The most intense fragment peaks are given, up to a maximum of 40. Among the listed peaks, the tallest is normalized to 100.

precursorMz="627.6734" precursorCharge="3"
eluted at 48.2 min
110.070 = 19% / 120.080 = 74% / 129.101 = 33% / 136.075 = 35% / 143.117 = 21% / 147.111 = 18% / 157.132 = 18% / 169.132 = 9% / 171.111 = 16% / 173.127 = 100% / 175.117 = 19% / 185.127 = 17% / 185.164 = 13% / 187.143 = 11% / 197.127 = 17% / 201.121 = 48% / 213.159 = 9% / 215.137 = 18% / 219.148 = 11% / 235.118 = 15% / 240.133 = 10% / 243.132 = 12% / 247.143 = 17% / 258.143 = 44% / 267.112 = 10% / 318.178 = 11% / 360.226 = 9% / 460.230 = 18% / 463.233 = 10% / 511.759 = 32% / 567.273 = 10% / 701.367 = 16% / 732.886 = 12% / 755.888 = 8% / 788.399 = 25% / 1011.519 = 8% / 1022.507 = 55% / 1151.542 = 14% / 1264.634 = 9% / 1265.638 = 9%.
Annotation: 110.070 -> H immonium, 120.080 -> F immonium, 143.117 -> internal LG-CO, 157.132 -> internal AI-CO, 171.111 -> internal LG, 173.127 -> a2+, 175.117 -> y1+, 185.127 -> internal AI, 185.164 -> internal VL-CO, 201.121 -> b2+, 213.159 -> internal VL, 215.137 -> internal LE-CO, 219.148 -> internal FV-CO, 235.118 -> internal PH, 240.133 -> b3-H2O+, 243.132 -> internal LE, 247.143 -> internal FV, 258.143 -> b3+, 318.178 -> internal GLF, 360.226 -> internal LFV, 460.230 -> y4+, 463.233 -> y9++, 511.759 -> y10++, 567.273 -> y11-H2O++, 701.367 -> y7+, 755.888 -> y14++, 788.399 -> y8+, 1022.507 -> y10+, 1151.542 -> y11+, 1264.634 -> y12+, 1265.638 -> y12+ iso1
Interpretation: SLGLFVLEPHSGAIPGMR
Confidence: confident
Could also be: none
Mods: none | Calculated mass: 1879.9978 Da | Explained intensity: 82% | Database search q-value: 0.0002 | Measured neutral mass: 1879.998 Da | Order taken from the database: S1-L2, F5-V6, G12-I14, P15-M17

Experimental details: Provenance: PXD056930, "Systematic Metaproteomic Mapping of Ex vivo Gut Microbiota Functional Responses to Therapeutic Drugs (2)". Sample conditions: organism: human gut metagenome; material: feces (ex vivo cultured gut microbiota). The proteins had been digested by trypsin. Acquisition: HCD on Orbitrap Exploris 480.